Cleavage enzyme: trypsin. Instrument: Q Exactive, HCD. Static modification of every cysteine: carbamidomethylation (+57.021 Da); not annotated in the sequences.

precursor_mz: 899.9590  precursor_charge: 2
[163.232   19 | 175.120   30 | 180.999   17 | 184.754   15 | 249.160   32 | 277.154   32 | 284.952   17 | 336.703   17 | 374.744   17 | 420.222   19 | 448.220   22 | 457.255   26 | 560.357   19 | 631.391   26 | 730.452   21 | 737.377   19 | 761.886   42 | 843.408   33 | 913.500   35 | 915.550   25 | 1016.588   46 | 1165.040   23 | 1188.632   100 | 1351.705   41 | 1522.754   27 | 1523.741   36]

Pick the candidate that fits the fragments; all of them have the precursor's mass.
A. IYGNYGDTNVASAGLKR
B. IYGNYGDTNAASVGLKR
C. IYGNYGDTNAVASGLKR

C
How many b and y ions does each candidate match? 11 for A, 11 for B and 13 for C.

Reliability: 0.99
Assignments: y1 (175.120), a2 (249.160), b2 (277.154), a4 (420.222), b4 (448.220), y5 (560.357), y6 (631.391), y7 (730.452), y15 2+ (761.886), y16 2+ (843.408), y9 (915.550), y10 (1016.588), y12 (1188.632), y13 (1351.705), y15 (1522.754)